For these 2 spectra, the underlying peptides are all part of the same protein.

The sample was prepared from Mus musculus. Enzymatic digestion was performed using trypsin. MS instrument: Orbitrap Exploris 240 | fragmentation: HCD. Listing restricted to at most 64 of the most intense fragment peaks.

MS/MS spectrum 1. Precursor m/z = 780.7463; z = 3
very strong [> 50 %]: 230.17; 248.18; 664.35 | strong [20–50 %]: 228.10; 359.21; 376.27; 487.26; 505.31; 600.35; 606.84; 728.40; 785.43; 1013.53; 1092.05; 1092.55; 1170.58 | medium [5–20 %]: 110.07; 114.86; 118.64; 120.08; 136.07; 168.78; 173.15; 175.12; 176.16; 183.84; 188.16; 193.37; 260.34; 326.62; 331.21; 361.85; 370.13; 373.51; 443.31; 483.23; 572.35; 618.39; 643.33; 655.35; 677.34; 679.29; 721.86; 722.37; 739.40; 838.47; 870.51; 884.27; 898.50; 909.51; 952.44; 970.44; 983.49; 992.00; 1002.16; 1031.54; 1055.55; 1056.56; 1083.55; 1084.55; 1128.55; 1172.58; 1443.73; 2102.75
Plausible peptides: {"(tmt)-EQLQGLN(deam)DRFAGYIEK(tmt)": "99%"}
Annotation:
y9(2+): 664.35
tag ion: 230.17
y1: 376.27
b7: 1013.53
b2: 487.26
y8(2+): 606.84
y2: 505.31
b1: 359.21
b4: 728.40
b5: 785.43
b3: 600.35
imm. F: 120.08
y3: 618.39
y10(2+) isotope: 722.37
y5: 838.47
y10(2+): 721.86
b6: 898.50
y6: 909.51
a1: 331.21
a6: 870.51
imm. Y: 136.07
a3: 572.35
b8: 1128.55
y9-18(2+): 655.35

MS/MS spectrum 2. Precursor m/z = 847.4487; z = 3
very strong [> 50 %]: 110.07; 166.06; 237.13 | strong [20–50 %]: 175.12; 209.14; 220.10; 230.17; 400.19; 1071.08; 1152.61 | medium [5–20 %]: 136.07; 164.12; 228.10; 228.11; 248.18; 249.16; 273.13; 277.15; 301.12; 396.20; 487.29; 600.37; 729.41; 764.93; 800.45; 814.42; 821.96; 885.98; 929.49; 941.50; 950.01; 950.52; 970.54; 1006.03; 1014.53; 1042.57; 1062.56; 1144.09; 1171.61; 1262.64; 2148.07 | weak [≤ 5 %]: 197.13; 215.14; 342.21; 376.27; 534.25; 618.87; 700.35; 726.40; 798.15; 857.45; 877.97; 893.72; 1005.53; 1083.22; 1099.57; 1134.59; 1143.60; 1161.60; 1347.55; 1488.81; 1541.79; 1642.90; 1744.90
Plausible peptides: {"VHYLEQQNK(tmt)EIEAEIQALR": "99%"}
Annotation:
b2: 237.13
imm. H: 110.07
b3: 400.19
tag ion: 230.17
y16(2+): 1071.08
y17(2+): 1152.61
a2: 209.14
y1: 175.12
y9: 1042.57
internal HY: 301.12
internal HY-28: 273.13
y15(2+): 1014.53
y8: 929.49
y14(2+) isotope: 950.52
y5: 600.37
imm. Y: 136.07
y10: 1171.61
y7: 800.45
internal YL-28: 249.16
y13(2+): 885.98
y15-17(2+): 1006.03
y17-17(2+): 1144.09
y14(2+): 950.01
y11(2+): 764.93
y12(2+): 821.96
y16-17(2+): 1062.56
y14-17(2+): 941.50
y4: 487.29
y18(3+): 814.42
y6: 729.41
internal YL: 277.15
y17-18(2+): 1143.60
y12: 1642.90
internal YLEQ: 534.25
y15-18(2+): 1005.53
y3-17: 342.21

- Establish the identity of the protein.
  Neurofilament medium polypeptide (Nefm, P08553).

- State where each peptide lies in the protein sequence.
  EQLQGLNDRFAGYIEK (101-116), VHYLEQQNKEIEAEIQALR (117-135).

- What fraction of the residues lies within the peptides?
  4% coverage, from 35 of 848 residues.